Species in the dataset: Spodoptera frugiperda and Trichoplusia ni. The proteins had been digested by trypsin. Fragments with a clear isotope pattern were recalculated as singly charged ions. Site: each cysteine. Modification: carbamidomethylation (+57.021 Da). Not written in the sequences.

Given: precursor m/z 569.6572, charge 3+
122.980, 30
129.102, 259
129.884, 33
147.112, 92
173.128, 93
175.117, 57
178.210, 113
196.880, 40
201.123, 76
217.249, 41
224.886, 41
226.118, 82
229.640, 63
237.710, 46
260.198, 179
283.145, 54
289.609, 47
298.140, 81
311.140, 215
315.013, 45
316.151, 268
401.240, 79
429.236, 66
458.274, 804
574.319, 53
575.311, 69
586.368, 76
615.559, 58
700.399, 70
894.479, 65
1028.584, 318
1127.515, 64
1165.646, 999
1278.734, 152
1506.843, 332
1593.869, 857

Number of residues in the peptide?
It has 16 residues.

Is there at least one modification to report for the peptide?
No.

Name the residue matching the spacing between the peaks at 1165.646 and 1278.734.
Between the peaks lies a gap of 113.088, matching leucine or isoleucine (L/I), for which the residue mass is 113.084.

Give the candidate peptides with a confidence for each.
- LSDLIHGASINKPVSR	0.99

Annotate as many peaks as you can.
m/z 173.128: a2
m/z 175.117: y1
m/z 201.123: b2
m/z 229.640: y4++
m/z 298.140: b3-H2O
m/z 316.151: b3
m/z 401.240: a4
m/z 429.236: b4
m/z 458.274: y4
m/z 574.319: y11-H2O++
m/z 586.368: y5
m/z 894.479: b9
m/z 1028.584: y10
m/z 1165.646: y11
m/z 1278.734: y12
m/z 1506.843: y14
m/z 1593.869: y15

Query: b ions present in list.
b2, b3, b4 and b9.

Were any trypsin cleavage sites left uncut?
Count: 0.

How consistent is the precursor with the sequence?
That is an error of +1.3 ppm, since the calculated m/z is 569.6564.